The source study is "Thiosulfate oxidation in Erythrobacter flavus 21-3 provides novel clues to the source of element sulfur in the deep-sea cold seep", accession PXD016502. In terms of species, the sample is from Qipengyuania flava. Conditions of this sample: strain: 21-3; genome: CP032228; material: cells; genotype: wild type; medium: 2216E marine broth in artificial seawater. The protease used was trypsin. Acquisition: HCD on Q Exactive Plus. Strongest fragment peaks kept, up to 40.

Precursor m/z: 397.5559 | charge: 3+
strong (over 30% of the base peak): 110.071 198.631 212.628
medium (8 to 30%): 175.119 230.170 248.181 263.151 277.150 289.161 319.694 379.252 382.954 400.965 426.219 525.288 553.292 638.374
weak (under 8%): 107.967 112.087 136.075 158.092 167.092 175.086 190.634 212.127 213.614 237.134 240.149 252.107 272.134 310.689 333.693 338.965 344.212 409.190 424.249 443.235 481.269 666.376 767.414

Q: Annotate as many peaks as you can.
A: 175.119 is y1, 289.161 is y2, 426.219 is y3, 213.614 is y3++, 525.288 is y4, 638.374 is y5, 767.414 is y6, 424.249 is b1, 212.628 is b1++, 553.292 is b2, 277.150 is b2++, 666.376 is b3, 333.693 is b3++, 158.092 is y1-NH3, 272.134 is y2-NH3, 409.190 is y3-NH3, 237.134 is internal-VH, 252.107 is internal-HN, 110.071 is immonium H, 112.087 is immonium R-NH3, 230.170 is whole tag

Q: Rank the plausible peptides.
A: [+229.1629]-H[+57.0215]EIVHNR (good, 90%)

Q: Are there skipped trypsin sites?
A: No, none.

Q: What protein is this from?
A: 4-hydroxy-3-methylbut-2-enyl diphosphate reductase (ispH, A0A3T1CGY3), residues 56 to 62.

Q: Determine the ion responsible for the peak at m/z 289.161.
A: The ion y2 accounts for m/z 289.161: the last 2 residues (NR), charge 1+.

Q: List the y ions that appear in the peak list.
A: y1, y2, y3, y4, y5 and y6.